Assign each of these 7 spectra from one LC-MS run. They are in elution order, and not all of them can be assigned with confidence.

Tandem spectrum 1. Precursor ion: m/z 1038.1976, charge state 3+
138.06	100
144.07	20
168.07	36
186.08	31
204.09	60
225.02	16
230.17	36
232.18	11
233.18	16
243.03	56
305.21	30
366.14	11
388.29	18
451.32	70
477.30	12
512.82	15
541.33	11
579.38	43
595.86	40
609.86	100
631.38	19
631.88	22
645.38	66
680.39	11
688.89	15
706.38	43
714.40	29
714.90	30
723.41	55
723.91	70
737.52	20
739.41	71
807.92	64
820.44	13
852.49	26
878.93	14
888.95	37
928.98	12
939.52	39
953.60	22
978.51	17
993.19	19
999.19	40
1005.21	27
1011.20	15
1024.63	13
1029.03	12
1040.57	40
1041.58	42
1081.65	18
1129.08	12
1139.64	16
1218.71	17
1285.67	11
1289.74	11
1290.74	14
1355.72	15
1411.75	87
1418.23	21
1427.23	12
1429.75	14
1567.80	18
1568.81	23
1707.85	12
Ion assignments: y(1) at 451.32, y(2) at 579.38, y(3) at 739.41, y(4) at 852.49, y(5) at 939.52, y(6) at 1040.57, y(7) at 1139.64, y(9) at 1355.72, y(11) at 1567.80, b(1) at 737.52, b(3) at 953.60, b(3)^2 at 477.30, b(4) at 1024.63, b(4)^2 at 512.82, b(5) at 1081.65, b(5)^2 at 541.33, b(6) at 1218.71, b(6)^2 at 609.86, b(7) at 1289.74, b(7)^2 at 645.38, b(8)^2 at 688.89, b(9)-98^2 at 723.41, whole tag at 305.21, b(9)-98^2 isotope at 723.91, y(6) isotope at 1041.58, b(7) isotope at 1290.74, y(11) isotope at 1568.81
Match: [TMTpro]-K[TMTpro]SEAGHASS[Phospho]PDSEVTSLC[Carbamidomethyl]QK[TMTpro] isolated at M+2
Certainty: very strong, 99%
PTMs: a TMTpro tag on the N-terminus, a TMTpro tag on K1, phosphorylation on S9, carbamidomethylation on C18 and a TMTpro tag on K20
Protein match: Zinc finger CCHC domain-containing protein 8 (ZCCHC8, Q6NZY4)
Position in protein: 590-609
Organism: Homo sapiens
Observed mass: 3111.571 Da (M+2 peak)

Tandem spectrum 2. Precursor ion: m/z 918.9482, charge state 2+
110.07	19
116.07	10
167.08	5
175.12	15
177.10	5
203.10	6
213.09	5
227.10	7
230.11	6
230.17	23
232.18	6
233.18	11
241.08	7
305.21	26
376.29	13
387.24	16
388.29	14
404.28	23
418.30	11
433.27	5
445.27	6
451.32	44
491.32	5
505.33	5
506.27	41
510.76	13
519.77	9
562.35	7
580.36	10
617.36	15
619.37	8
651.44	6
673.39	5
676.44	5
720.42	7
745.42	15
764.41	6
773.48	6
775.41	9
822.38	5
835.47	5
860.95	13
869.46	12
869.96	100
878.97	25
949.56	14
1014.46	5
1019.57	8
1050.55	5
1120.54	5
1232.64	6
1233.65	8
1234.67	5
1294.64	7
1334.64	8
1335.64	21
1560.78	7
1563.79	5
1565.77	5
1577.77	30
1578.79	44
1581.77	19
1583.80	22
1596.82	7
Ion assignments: y(1) at 175.12, y(4) at 506.27, b(1) at 404.28, b(2) at 491.32, b(3) at 619.37, b(8) at 1050.55, y(7)-98 at 775.41, y(13)-98 at 1334.64, b(5)-18 at 745.42, b(10)-98 at 1232.64, b(13)-98 at 1563.79, a(1) at 376.29, precursor-98^2 at 869.46, whole tag at 305.21, precursor-98^2 isotope at 869.96, b(10)-98 isotope at 1233.65, y(13)-98 isotope at 1335.64
Match: [TMTpro]-VSQGSAESLS[Phospho]PSFR isolated at M+1
Certainty: strong, 90%
PTMs: a TMTpro tag on the N-terminus and phosphorylation on S10
Protein match: Inactive tyrosine-protein kinase PRAG1 (PRAG1, Q86YV5)
Position in protein: 736-749
Organism: Homo sapiens
Observed mass: 1835.882 Da (M+1 peak)

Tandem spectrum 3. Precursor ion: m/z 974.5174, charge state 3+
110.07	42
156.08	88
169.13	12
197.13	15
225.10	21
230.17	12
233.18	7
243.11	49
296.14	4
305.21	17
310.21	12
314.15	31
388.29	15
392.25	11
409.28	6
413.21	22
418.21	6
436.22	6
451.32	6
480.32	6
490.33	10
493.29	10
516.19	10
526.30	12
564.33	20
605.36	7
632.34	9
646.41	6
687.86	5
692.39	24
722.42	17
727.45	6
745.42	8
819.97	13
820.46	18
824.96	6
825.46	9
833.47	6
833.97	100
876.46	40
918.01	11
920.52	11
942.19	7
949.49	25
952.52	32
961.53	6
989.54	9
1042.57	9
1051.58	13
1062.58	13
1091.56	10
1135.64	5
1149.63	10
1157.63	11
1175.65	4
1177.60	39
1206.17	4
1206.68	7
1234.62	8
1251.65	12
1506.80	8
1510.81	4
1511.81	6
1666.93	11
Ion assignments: y(1) at 156.08, y(2) at 243.11, y(3) at 314.15, y(4) at 413.21, y(5) at 526.30, y(7) at 722.42, y(9) at 920.52, b(1) at 392.25, b(2) at 493.29, b(3) at 564.33, b(4) at 692.39, b(5) at 820.46, b(6) at 949.49, b(7) at 1062.58, b(8) at 1177.60, b(9) at 1234.62, b(10) at 1666.93, b(10)^2 at 833.97, b(12)^2 at 918.01, y(2)-18 at 225.10, y(3)-18 at 296.14, y(10)-98 at 989.54, y(12)-98 at 1157.63, b(10)-18^2 at 824.96, b(13)-98^2 at 952.52, b(15)-98^2 at 1051.58, b(15)-18^2 at 1091.56, b(17)-98^2 at 1149.63, b(18)-98^2 at 1206.17, PV-28 internal at 169.13, PV internal at 197.13, PVI internal at 310.21, PVIV internal at 409.28, PVIVA internal at 480.32, GK[TMTpro] internal at 490.33, DGK[TMTpro] internal at 605.36, imm. H at 110.07, whole tag at 305.21, b(10)-18^2 isotope at 825.46, b(18)-98^2 isotope at 1206.68
Match: [TMTpro]-STAQQELDGK[TMTpro]PAS[Phospho]PTPVIVASH
Certainty: strong, 90%
Could also be: [TMTpro]-STAQQELDGK[TMTpro]PASPT[Phospho]PVIVASH (very weak, 10%)
PTMs: a TMTpro tag on the N-terminus, a TMTpro tag on K10 and phosphorylation on S13
Precursor mass error: +3.8 ppm
Protein match: Coatomer subunit beta' (COPB2, P35606)
Position in protein: 847-868
Organism: Homo sapiens
Observed mass: 2920.530 Da
Termini: one end was not made by the enzyme

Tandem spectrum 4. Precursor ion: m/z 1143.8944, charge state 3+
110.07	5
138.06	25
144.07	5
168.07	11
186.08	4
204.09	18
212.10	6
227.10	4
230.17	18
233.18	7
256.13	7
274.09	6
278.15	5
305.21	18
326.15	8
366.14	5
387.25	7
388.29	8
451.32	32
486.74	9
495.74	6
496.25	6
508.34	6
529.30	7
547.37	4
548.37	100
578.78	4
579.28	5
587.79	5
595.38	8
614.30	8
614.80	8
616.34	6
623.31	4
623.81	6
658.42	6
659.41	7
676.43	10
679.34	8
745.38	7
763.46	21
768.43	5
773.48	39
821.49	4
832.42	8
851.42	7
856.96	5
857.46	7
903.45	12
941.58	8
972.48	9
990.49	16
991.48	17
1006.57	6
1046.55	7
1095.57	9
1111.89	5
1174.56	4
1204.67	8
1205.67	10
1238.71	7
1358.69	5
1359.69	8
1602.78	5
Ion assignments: y(1) at 451.32, y(2) at 548.37, y(3) at 676.43, y(4) at 763.46, y(6) at 1006.57, y(8) at 1204.67, b(2) at 529.30, b(3) at 616.34, b(4) at 745.38, b(5) at 832.42, b(6) at 903.45, b(7) at 990.49, b(7)^2 at 495.74, b(9) at 1174.56, b(9)^2 at 587.79, b(10)^2 at 623.31, b(11) at 1358.69, y(3)-18 at 658.42, y(3)-17 at 659.41, b(7)-18 at 972.48, b(7)-18^2 at 486.74, b(9)-18^2 at 578.78, b(10)-18^2 at 614.30, PN internal at 212.10, ASP internal at 256.13, PNN internal at 326.15, imm. H at 110.07, whole tag at 305.21, b(7)^2 isotope at 496.25, b(9)-18^2 isotope at 579.28, b(10)-18^2 isotope at 614.80, b(10)^2 isotope at 623.81, b(7) isotope at 991.48, y(8) isotope at 1205.67, b(11) isotope at 1359.69
Match: [TMTpro]-SHSESASPSALSSSPNNLS[Phospho]PTGWSQPK[TMTpro] isolated at M+1
Certainty: weak, 45%
Could also be: [TMTpro]-SHSESASPSALSSS[Phospho]PNNLSPTGWSQPK[TMTpro] isolated at M+1 (very weak, 35%); [TMTpro]-SHSESASPSALSS[Phospho]SPNNLSPTGWSQPK[TMTpro] isolated at M+1 (very weak, 10%); [TMTpro]-SHSESASPSALS[Phospho]SSPNNLSPTGWSQPK[TMTpro] isolated at M+1 (very weak, 10%)
Protein match: RAF proto-oncogene serine/threonine-protein kinase (RAF1, P04049)
Position in protein: 283-309
Organism: Homo sapiens
Observed mass: 3428.661 Da (M+1 peak)

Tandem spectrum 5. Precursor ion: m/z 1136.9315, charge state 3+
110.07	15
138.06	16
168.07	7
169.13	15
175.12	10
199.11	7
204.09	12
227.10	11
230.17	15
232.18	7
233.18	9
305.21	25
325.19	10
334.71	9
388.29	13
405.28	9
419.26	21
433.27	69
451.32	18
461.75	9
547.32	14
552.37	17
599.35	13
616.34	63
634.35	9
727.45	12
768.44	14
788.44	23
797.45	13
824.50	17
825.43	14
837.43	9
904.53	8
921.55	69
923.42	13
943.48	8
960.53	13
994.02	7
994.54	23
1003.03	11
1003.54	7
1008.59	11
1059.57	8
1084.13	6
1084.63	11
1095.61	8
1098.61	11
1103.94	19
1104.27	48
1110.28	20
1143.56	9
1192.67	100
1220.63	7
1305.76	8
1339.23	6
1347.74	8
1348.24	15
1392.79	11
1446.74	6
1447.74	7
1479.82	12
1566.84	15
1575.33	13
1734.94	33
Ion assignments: y(1) at 175.12, y(6) at 727.45, y(7) at 824.50, y(8) at 921.55, y(9) at 1008.59, y(10) at 1095.61, y(11) at 1192.67, y(12) at 1305.76, y(13) at 1392.79, y(14) at 1479.82, y(15) at 1566.84, y(17) at 1734.94, y(18)^2 at 1084.13, y(23)^2 at 1347.74, b(1) at 419.26, b(2) at 547.32, b(9)^2 at 837.43, y(8)-17 at 904.53, y(23)-17^2 at 1339.23, b(3)-98 at 616.34, b(6)-98 at 943.48, b(8)-98 at 1143.56, b(9)-98^2 at 788.44, b(14)-98^2 at 1003.03, b(15)-98^2 at 1059.57, precursor-98^3 at 1103.94, PT internal at 199.11, PTEAEK[TMTpro] internal at 960.53, whole tag at 305.21, y(18)^2 isotope at 1084.63, precursor-98^3 isotope at 1104.27, y(23)^2 isotope at 1348.24
Match: [TMTpro]-NQS[Phospho]PTEAEK[TMTpro]PASSSLPSSPPPQLLTR isolated at M+1
Certainty: strong, 85%
Could also be: [TMTpro]-NQSPT[Phospho]EAEK[TMTpro]PASSSLPSSPPPQLLTR isolated at M+1 (very weak, 10%)
PTMs: a TMTpro tag on the N-terminus, phosphorylation on S3 and a TMTpro tag on K9
Protein match: Nuclear pore complex protein Nup88 (NUP88, Q99567)
Position in protein: 33-58
Organism: Homo sapiens
Observed mass: 3407.773 Da (M+1 peak)

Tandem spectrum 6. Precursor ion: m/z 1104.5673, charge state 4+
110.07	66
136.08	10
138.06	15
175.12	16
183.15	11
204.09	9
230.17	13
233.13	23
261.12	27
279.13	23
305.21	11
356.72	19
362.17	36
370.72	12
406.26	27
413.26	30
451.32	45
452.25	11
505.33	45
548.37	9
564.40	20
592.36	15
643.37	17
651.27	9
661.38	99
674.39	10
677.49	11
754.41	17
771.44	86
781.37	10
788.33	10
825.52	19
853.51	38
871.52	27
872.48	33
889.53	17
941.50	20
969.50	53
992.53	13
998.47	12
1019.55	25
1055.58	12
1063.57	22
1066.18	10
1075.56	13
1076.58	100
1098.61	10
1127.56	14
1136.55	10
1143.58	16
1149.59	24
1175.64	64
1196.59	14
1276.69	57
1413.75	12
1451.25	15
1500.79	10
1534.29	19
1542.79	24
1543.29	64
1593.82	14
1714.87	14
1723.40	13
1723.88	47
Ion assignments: y(1) at 175.12, y(6) at 674.39, y(7) at 771.44, y(8) at 872.48, y(9) at 1019.55, y(10) at 1076.58, y(11) at 1175.64, y(12) at 1276.69, y(13) at 1413.75, y(14) at 1500.79, y(30)^2 at 1542.79, b(1) at 406.26, b(2) at 505.33, b(3) at 592.36, b(6) at 969.50, y(7)-17 at 754.41, y(30)-17^2 at 1534.29, y(33)-17^2 at 1714.87, b(4)-98 at 661.38, b(6)-98 at 871.52, a(6) at 941.50, PY-28 internal at 233.13, PY internal at 261.12, PYT internal at 362.17, PISPG internal at 452.25, imm. H at 110.07, imm. Y at 136.08, whole tag at 305.21, y(30)^2 isotope at 1543.29
Match: [TMTpro]-TVSS[Phospho]PIPYTPSPSSSRPISPGLSYASHTVGFTPPTSLTR isolated at M+1
Certainty: strong, 90%
PTMs: a TMTpro tag on the N-terminus and phosphorylation on S4
Protein match: Coiled-coil domain-containing protein 6 (CCDC6, Q16204)
Position in protein: 349-387
Organism: Homo sapiens
Observed mass: 4414.240 Da (M+1 peak)

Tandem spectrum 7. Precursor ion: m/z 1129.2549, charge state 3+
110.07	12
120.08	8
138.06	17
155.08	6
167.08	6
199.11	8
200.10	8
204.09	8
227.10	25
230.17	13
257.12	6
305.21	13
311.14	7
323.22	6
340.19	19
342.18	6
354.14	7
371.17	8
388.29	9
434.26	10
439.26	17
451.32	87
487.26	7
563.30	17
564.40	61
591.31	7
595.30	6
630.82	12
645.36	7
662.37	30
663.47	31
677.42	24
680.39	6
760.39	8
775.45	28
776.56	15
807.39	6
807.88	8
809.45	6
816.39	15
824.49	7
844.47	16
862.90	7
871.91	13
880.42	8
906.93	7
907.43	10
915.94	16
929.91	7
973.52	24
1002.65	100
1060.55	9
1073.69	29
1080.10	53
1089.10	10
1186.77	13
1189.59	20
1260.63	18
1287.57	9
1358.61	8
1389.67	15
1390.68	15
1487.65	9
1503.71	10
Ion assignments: y(1) at 451.32, y(2) at 564.40, y(3) at 663.47, y(4) at 776.56, y(6) at 1002.65, y(7) at 1073.69, y(8) at 1186.77, b(1) at 434.26, b(2) at 563.30, b(3) at 662.37, b(4) at 775.45, b(8) at 1287.57, b(9) at 1358.61, b(10) at 1487.65, b(5)-98 at 844.47, b(6)-98 at 973.52, b(7)-98 at 1060.55, b(8)-98 at 1189.59, b(9)-98 at 1260.63, b(10)-98 at 1389.67, b(11)-98 at 1503.71, PE-28 internal at 199.11, QA internal at 200.10, PE internal at 227.10, QQ internal at 257.12, PEI internal at 340.19, NQQ internal at 371.17, PEIV internal at 439.26, whole tag at 305.21, b(10)-98 isotope at 1390.68
Match: [TMTpro]-EEVLS[Phospho]ESEAENQQAGAAALAPEIVIK[TMTpro] isolated at M+1
Certainty: strong, 95%
Could also be: [TMTpro]-EEVLSES[Phospho]EAENQQAGAAALAPEIVIK[TMTpro] isolated at M+1 (very weak, 5%)
PTMs: a TMTpro tag on the N-terminus, phosphorylation on S5 and a TMTpro tag on K26
Protein match: Anaphase-promoting complex subunit 4 (ANAPC4, Q9UJX5)
Position in protein: 773-798
Organism: Homo sapiens
Observed mass: 3384.743 Da (M+1 peak)

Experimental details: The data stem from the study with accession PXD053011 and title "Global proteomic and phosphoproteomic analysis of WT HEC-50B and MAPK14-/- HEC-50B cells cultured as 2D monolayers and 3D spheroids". Organism(s): Homo sapiens. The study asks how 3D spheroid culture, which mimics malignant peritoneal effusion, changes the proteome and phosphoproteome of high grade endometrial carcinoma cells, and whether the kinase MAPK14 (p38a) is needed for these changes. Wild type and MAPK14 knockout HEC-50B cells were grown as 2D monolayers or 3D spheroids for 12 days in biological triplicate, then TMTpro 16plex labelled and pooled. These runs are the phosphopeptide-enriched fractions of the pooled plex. Sample conditions: strain: HEC-50B; material: cells; time: 12 days culture; extract: phosphopeptides (Fe-NTA enrichment); mixed conditions: wild type and MAPK14 knockout, 2D monolayer and 3D spheroid; fraction: 3. Protein digestion was performed with trypsin. Which instrument and fragmentation? Orbitrap Exploris 480 and HCD.